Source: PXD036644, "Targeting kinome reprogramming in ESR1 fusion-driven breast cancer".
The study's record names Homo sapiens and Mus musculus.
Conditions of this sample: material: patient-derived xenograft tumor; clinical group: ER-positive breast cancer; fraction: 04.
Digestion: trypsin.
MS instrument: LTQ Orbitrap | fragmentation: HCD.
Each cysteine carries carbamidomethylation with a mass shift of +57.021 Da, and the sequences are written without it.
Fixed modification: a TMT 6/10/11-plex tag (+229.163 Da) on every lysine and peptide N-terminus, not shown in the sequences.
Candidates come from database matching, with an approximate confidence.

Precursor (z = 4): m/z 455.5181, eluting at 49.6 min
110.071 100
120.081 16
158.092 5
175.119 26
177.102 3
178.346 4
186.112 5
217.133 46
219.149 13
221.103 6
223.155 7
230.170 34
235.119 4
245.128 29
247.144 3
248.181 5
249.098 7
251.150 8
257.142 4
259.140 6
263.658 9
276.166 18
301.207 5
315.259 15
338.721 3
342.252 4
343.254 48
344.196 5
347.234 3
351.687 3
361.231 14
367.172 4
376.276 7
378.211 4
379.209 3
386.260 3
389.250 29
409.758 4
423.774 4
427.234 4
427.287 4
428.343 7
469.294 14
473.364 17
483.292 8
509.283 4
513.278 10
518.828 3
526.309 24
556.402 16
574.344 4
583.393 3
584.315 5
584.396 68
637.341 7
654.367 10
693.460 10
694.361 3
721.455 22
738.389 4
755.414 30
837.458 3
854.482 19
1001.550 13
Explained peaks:
y(1) 175.12
y(2) 276.17
y(3) 389.25
y(4) 526.31
y(4)²⁺ 263.66
y(5) 654.37
y(6) 755.41
y(6)²⁺ 378.21
y(7) 854.48
y(8) 1001.55
b(1) 343.25
b(3) 584.40
b(4) 721.46
b(4)²⁺ 361.23
b(5)²⁺ 409.76
b(6)²⁺ 483.29
y(1)-NH3 158.09
y(2)-NH3 259.14
y(4)-NH3 509.28
y(5)-NH3 637.34
y(6)-NH3 738.39
y(7)-NH3 837.46
b(8)-H2O²⁺ 574.34
a(1) 315.26
a(2) 428.34
a(3) 556.40
a(4) 693.46
PF-CO internal 217.13
FV-CO internal 219.15
HL-CO internal 223.16
HP internal 235.12
PF internal 245.13
FV internal 247.14
HL internal 251.15
PFV internal 344.20
TQH internal 367.17
LQH internal 379.21
H immonium 110.07
F immonium 120.08
cleaved tag 230.17
Plausible peptides:
#1 LLQHPFVTQHLTR - 0.99
Molecular formula: C81[13C]4H136N23[15N]O20
Error: -1.9 ppm
Intensity explained: 84%
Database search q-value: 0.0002